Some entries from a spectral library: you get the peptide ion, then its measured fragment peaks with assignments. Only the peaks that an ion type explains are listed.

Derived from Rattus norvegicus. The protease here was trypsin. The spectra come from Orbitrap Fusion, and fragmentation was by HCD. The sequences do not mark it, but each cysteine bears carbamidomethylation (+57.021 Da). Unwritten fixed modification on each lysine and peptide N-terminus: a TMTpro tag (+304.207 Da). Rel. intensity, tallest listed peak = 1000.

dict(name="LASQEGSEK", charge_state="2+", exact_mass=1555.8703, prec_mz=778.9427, mz=[305.214, 390.303, 418.298, 451.320, 489.336, 576.369, 580.362, 704.428, 724.414, 833.466, 853.455, 977.521, 1106.561, 1139.585], I=[791, 631, 1000, 760, 291, 173, 221, 135, 329, 153, 173, 157, 143, 117], label=["tag ion", "a1", "b1", "y1", "b2", "b3", "y2", "b4", "y4", "b5", "y5", "b7", "b8", "y8"])
Assignment confidence: 99%

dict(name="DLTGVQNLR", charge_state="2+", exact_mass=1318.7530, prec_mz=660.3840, mz=[158.092, 175.119, 288.203, 305.214, 385.219, 386.202, 402.246, 420.241, 513.276, 533.325, 634.372, 686.394, 691.394, 762.466, 787.440, 790.462, 882.513, 883.504, 900.525, 918.518], I=[186, 637, 110, 256, 136, 55, 91, 369, 94, 113, 114, 93, 442, 79, 54, 155, 64, 53, 1000, 62], label=["y1-NH3", "y1", "y2", "tag ion", "y3-NH3", "internal TGVQ", "y3", "b1", "y4-NH3", "b2", "b3", "y6", "b4", "a5", "y7", "b5", "y8-H2O", "y8-NH3", "y8", "b6"])
Assignment confidence: 99%

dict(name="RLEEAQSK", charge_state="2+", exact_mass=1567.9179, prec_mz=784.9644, mz=[305.214, 451.320, 461.315, 538.351, 546.404, 557.373, 574.399, 666.410, 675.447, 686.415, 703.442, 737.447, 776.453, 804.489, 815.458, 832.484, 866.490, 875.527, 886.494, 903.521, 1003.584, 1014.553, 1031.579, 1090.616, 1100.600, 1101.585, 1108.615, 1118.612], I=[437, 375, 739, 380, 157, 156, 192, 150, 298, 299, 880, 345, 365, 365, 357, 1000, 148, 92, 226, 225, 178, 248, 262, 246, 104, 102, 127, 249], label=["tag ion", "y1", "b1", "y2", "a2", "b2-NH3", "b2", "y3", "a3", "b3-NH3", "b3", "y4", "precursor-NH3^2", "a4", "b4-NH3", "b4", "y5", "a5", "b5-NH3", "b5", "a6", "b6-NH3", "b6", "a7", "b7-H2O", "b7-NH3", "y7", "b7"])
Assignment confidence: 99%

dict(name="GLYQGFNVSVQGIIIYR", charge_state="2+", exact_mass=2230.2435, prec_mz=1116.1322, mz=[120.081, 136.076, 175.119, 284.197, 299.171, 305.214, 338.182, 362.236, 447.325, 451.266, 475.320, 564.350, 610.388, 638.383, 734.455, 738.447, 766.443, 823.463, 970.530, 1048.614, 1147.681, 1183.641, 1244.692, 1465.814, 1756.942, 1757.936], I=[857, 298, 621, 154, 163, 364, 165, 1000, 410, 159, 817, 163, 190, 456, 215, 144, 354, 294, 143, 192, 168, 143, 149, 353, 148, 186], label=["imm(F)", "imm(Y)", "y1", "internal GII", "internal QGI", "tag ion", "y2", "b1", "a2", "y3", "b2", "y4", "a3", "b3", "y6", "a4", "b4", "b5", "b6", "y9", "y10", "b8", "y11-NH3", "y13", "y15", "y15 iso1"])
Assignment confidence: 99%